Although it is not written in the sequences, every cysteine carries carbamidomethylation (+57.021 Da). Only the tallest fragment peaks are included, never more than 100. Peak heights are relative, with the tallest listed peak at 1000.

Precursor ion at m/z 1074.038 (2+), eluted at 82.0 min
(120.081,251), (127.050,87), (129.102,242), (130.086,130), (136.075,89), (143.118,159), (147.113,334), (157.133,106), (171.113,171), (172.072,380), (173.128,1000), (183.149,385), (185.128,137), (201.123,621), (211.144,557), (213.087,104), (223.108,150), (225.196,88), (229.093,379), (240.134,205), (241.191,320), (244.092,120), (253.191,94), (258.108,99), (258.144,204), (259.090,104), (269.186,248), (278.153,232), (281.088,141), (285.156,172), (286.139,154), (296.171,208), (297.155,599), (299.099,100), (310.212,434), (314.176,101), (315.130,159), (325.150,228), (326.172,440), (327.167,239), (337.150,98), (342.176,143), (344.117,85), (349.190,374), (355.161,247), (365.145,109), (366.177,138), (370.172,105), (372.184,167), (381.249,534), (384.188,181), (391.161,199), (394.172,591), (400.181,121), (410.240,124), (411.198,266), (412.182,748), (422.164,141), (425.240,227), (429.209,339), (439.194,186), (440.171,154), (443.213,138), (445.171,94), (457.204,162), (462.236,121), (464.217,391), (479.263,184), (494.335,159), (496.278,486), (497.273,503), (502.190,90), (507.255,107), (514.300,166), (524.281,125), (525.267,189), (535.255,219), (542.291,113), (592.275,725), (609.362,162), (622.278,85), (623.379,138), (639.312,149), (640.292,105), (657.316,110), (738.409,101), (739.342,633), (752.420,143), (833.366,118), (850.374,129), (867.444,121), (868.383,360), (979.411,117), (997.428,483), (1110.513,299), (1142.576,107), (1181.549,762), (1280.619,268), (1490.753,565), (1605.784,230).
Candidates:
#1 SLGNGIDPLVAIEEFGADAMK | confident
Mods: none; Elemental formula: C94H151N23O32S; Calculated mass: 2146.0616 Da; Intensity explained: 70%; Bond coverage: 18 of 20; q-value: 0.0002; Source protein: Valine--tRNA ligase (valS, Q73MZ2); Measured neutral mass: 2146.061 Da; Order not shown by the fragments: S1-L2, P8-L9
Peak assignments:
120.081: Imm-F
129.102: y1-H2O
130.086: y1-NH3
143.118: int LG-CO
147.113: y1
157.133: int AI-CO
171.113: int LG
172.072: int GN
173.128: a2
183.149: int PL-CO
185.128: int AI
201.123: b2
211.144: int PL
213.087: int DP
229.093: int GNG
240.134: b3-H2O
244.092: int GAD
258.108: int ADA
258.144: b3
278.153: y2
285.156: int LGN
286.139: int GID
310.212: int PLV
315.130: int GADA
326.172: int IDP
342.176: int LGNG
349.190: y3
355.161: b4-NH3
372.184: b4
381.249: int PLVA
391.161: int FGAD
400.181: int NGID
411.198: b5-H2O
412.182: b5-NH3
425.240: int DPLV
429.209: b5
443.213: int AIEE
464.217: y4
494.335: int PLVAI
514.300: a6
524.281: b6-H2O
525.267: b6-NH3
535.255: y5
542.291: b6
592.275: y6
623.379: int PLVAIE
639.312: b7-H2O
640.292: b7-NH3
657.316: b7
739.342: y7
850.374: y8-H2O
868.383: y8
979.411: y9-H2O
997.428: y9
1110.513: y10
1181.549: y11
1280.619: y12
1490.753: y14
1605.784: y15

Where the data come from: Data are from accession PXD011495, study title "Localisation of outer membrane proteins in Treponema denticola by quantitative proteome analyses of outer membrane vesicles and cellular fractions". Sample organism: Treponema denticola ATCC 35405. Recorded for this sample: strain: ATCC 35405. Enzyme: trypsin. Acquisition was done on Q Exactive.